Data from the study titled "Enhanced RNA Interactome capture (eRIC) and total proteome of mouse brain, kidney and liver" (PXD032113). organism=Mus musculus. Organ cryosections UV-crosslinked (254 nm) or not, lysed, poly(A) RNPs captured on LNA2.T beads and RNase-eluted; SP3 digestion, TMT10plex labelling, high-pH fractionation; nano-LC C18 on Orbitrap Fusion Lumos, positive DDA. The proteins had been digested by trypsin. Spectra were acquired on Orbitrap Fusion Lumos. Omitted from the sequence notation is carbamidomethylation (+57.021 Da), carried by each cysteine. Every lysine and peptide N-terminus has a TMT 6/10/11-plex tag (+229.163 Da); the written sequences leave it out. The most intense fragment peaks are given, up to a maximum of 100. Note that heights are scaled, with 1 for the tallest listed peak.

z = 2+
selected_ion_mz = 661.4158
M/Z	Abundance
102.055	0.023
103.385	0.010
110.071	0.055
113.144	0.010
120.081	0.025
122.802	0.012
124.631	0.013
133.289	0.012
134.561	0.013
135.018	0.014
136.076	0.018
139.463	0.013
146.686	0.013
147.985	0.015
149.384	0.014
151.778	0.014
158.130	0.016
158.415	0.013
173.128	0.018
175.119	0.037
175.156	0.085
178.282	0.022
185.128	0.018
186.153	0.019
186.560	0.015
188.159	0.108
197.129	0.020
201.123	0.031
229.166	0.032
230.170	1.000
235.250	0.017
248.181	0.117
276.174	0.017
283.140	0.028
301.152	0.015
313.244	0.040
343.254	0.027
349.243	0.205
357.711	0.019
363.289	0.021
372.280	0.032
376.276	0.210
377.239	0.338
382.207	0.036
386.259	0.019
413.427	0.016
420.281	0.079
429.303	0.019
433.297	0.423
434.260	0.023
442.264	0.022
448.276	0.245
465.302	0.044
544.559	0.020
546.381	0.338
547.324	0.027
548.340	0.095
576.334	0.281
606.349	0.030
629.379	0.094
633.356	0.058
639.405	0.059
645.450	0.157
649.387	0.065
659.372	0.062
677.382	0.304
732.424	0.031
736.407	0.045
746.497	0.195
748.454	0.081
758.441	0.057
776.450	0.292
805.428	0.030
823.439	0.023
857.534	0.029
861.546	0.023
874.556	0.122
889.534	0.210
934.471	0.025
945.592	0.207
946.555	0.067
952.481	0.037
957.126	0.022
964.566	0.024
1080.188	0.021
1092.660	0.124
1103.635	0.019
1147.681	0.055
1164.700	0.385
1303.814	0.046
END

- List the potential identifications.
  FAQTVIGK
Confidence: 0.99
Not ruled out: none in contention

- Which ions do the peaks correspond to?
  376.276 is y1; 433.297 is y2; 546.381 is y3; 645.450 is y4; 746.497 is y5; 874.556 is y6; 945.592 is y7; 377.239 is b1; 448.276 is b2; 576.334 is b3; 677.382 is b4; 776.450 is b5; 889.534 is b6; 946.555 is b7; 857.534 is y6-NH3; 659.372 is b4-H2O; 758.441 is b5-H2O; 349.243 is a1; 420.281 is a2; 548.340 is a3; 649.387 is a4; 748.454 is a5; 173.128 is internal TV-CO; 201.123 is internal TV; 283.140 is internal AQT-H2O; 301.152 is internal AQT; 442.264 is internal QTVI; 120.081 is Imm-F; 230.170 is whole tag

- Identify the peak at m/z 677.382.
  The peak at m/z 677.382 belongs to b4, i.e. the first 4 residues (FAQT), charge 1+.